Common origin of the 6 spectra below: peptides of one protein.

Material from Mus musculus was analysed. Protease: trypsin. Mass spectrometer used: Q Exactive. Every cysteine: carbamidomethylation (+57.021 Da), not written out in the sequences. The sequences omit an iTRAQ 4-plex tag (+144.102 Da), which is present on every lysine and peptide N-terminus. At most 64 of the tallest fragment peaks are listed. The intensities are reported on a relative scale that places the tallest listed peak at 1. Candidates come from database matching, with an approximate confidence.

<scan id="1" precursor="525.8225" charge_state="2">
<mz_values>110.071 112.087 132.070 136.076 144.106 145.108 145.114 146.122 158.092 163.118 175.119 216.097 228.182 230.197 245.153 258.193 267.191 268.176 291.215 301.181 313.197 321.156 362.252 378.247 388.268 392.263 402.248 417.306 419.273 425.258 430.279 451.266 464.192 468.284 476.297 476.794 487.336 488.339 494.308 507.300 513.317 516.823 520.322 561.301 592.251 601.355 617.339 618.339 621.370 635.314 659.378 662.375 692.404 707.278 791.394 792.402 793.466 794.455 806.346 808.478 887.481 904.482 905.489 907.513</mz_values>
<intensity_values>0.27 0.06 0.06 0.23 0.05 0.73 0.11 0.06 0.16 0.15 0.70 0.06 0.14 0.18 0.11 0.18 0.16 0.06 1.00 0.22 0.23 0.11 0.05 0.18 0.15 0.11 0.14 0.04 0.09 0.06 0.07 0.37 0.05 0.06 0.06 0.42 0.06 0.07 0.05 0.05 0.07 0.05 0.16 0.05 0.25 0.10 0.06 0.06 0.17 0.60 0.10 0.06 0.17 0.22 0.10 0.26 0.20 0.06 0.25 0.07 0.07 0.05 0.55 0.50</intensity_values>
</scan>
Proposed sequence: LTATTQK, probability 0.99
Explained peaks:
145.108: whole tag
230.197: a1
258.193: b1
291.215: y1
402.248: y2-NH3
419.273: y2
430.279: b3
513.317: b4-H2O
516.823: precursor-H2O^2
520.322: y3
621.370: y4
692.404: y5

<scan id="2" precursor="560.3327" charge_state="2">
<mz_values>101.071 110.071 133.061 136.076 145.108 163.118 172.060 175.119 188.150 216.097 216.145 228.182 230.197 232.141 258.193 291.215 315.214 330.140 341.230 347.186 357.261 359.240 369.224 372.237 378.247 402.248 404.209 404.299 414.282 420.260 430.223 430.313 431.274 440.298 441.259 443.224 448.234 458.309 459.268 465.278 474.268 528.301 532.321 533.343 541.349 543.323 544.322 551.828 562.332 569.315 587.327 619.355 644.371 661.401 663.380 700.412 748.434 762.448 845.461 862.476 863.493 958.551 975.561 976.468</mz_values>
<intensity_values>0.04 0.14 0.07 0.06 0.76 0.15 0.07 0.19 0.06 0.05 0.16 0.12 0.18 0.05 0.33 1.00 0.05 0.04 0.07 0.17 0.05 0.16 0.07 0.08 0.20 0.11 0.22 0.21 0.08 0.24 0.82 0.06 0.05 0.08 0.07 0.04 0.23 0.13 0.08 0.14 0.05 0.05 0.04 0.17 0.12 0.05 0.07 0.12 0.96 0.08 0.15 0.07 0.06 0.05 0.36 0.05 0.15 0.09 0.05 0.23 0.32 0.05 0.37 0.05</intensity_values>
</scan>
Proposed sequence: LNSQIEK, probability 0.99
Explained peaks:
101.071: immonium Q
145.108: whole tag
230.197: a1
258.193: b1
291.215: y1
330.140: int NSQ
372.237: b2
402.248: y2-H2O
420.260: y2
431.274: a3
441.259: b3-H2O
443.224: int NSQI
459.268: b3
533.343: y3
569.315: b4-H2O
587.327: b4
644.371: y4-NH3
661.401: y4
700.412: b5
748.434: y5
862.476: y6

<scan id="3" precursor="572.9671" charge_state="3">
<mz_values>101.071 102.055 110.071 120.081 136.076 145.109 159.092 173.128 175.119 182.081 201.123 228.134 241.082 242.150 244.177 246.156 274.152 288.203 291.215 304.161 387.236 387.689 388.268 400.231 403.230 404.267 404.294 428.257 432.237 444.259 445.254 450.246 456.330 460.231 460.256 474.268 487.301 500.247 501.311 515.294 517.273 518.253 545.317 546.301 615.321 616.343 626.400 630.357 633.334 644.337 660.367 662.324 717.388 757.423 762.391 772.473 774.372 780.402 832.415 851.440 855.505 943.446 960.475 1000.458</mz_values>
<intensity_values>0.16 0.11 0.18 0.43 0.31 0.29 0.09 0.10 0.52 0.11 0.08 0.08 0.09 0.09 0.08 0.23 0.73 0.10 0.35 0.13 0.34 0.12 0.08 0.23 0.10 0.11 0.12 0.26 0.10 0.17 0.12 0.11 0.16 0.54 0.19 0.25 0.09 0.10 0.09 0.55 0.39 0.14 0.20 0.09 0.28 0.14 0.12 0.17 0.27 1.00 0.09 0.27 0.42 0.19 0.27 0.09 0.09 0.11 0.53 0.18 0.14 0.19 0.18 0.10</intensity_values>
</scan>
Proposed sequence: ELQELQDSLNVER, probability 0.99
Explained peaks:
101.071: immonium Q
102.055: immonium E
145.109: whole tag
173.128: int SL-CO
175.119: y1
201.123: int SL
228.134: int LN
242.150: int LQ
246.156: a1
274.152: b1
304.161: y2
387.236: b2
403.230: y3
487.301: a3
500.247: y4-NH3
515.294: b3
517.273: y4
616.343: a4
630.357: y5
644.337: b4
717.388: y6
757.423: b5
832.415: y7
943.446: y8-NH3
960.475: y8

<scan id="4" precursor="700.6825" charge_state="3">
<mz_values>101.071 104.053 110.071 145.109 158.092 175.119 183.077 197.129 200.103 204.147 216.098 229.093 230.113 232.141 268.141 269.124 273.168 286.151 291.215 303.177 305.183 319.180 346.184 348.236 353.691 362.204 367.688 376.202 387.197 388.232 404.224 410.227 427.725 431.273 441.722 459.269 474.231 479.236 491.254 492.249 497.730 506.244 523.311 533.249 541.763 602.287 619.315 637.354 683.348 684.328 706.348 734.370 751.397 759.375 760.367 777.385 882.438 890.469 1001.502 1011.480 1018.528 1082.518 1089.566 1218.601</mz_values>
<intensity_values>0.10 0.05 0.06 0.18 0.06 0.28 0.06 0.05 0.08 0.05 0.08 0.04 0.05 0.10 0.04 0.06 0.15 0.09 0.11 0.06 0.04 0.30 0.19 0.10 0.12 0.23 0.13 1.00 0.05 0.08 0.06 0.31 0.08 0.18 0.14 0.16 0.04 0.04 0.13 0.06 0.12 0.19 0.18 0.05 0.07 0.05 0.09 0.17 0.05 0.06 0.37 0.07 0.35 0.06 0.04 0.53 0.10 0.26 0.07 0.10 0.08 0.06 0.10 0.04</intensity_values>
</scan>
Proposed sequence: QHLNNMEAQLASQSTQR, probability 0.99
Explained peaks:
101.071: immonium Q
104.053: immonium M
110.071: immonium H
145.109: whole tag
158.092: y1-NH3
175.119: y1
200.103: int AQ
216.098: int SQ
229.093: int NN
230.113: int TQ
273.168: b1
286.151: y2-NH3
303.177: y2
319.180: b4^2
367.688: b5-NH3^2
376.202: b5^2
387.197: y3-NH3
404.224: y3
410.227: b2
441.722: b6^2
474.231: y4-NH3
479.236: int HLNN
491.254: y4
497.730: b7-NH3^2
506.244: b7^2
523.311: b3
533.249: b8-NH3^2
541.763: b8^2
602.287: y5-NH3
619.315: y5
637.354: b4
706.348: y6
734.370: b5-NH3
751.397: b5
759.375: y7-H2O
777.385: y7
882.438: b6
890.469: y8
1001.502: y9-NH3
1011.480: b7
1018.528: y9
1082.518: b8
1089.566: y10
1218.601: y11

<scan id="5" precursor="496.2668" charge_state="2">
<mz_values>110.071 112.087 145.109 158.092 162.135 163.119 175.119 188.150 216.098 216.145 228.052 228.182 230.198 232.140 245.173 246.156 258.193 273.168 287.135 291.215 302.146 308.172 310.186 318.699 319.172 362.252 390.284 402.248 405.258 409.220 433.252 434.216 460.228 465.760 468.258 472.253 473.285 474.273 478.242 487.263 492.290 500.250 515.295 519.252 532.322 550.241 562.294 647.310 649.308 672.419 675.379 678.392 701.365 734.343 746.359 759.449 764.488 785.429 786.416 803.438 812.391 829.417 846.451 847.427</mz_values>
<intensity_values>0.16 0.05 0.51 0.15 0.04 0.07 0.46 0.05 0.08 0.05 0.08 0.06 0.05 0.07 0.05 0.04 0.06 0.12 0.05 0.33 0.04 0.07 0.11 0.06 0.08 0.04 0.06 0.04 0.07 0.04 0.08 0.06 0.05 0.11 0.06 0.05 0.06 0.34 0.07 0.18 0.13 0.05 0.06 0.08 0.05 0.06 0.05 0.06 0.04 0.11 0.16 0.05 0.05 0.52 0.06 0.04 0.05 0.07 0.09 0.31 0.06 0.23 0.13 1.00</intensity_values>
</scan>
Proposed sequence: LSQSQER, probability 0.90
Explained peaks:
112.087: immonium R-NH3
145.109: whole tag
158.092: y1-NH3
175.119: y1
230.198: a1
258.193: b1
287.135: y2-NH3
473.285: b3
487.263: precursor-H2O^2
519.252: y4
647.310: y5
734.343: y6

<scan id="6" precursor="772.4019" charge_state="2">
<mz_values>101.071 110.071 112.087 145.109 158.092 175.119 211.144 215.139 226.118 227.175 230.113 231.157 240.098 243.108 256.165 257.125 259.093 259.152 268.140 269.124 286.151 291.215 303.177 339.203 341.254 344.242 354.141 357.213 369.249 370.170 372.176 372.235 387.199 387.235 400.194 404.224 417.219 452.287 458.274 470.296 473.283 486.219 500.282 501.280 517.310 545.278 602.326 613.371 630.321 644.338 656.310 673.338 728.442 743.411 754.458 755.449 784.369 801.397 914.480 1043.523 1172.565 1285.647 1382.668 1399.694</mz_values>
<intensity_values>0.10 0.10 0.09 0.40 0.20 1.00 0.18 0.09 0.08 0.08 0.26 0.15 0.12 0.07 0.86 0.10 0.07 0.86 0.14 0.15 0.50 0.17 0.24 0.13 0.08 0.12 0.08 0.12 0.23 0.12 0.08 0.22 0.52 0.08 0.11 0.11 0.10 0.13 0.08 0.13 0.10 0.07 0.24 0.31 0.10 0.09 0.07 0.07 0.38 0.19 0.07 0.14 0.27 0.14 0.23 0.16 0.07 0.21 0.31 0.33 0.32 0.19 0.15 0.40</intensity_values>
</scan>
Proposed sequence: NIEELQQQNQR, probability 0.99
Explained peaks:
101.071: immonium Q
112.087: immonium R-NH3
145.109: whole tag
158.092: y1-NH3
175.119: y1
231.157: a1
243.108: int QN
257.125: int QQ
259.093: int EE
259.152: b1
286.151: y2-NH3
303.177: y2
344.242: a2
372.176: int IEE
372.235: b2
400.194: y3-NH3
417.219: y3
473.283: a3
501.280: b3
545.278: y4
602.326: a4
630.321: b4
656.310: y5-NH3
673.338: y5
743.411: b5
784.369: y6-NH3
801.397: y6
914.480: y7
1043.523: y8
1172.565: y9
1285.647: y10

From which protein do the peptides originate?
Nucleoprotein TPR (Tpr, F6ZDS4).